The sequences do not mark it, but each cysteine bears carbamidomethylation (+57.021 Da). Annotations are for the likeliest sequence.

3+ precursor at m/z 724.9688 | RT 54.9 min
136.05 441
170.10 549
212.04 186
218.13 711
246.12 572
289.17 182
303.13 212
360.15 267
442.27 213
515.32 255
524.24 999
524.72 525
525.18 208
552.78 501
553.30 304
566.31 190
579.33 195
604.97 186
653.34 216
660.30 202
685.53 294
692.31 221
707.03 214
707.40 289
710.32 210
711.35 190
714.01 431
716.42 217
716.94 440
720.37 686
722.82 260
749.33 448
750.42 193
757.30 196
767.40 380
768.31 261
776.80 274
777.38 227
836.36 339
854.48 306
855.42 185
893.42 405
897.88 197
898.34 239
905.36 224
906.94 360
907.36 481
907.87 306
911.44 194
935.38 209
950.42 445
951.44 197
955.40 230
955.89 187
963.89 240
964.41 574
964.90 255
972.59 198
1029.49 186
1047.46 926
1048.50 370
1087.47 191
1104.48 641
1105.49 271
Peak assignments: none made
Putative peptide: unassigned
Measured neutral mass: 2171.885 Da

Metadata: Taxon: Homo sapiens. Protease used: trypsin. Peptides were fragmented with HCD and the spectra were recorded on Orbitrap Fusion Lumos. Fragment masses are of low resolution, good to about 0.5 m/z.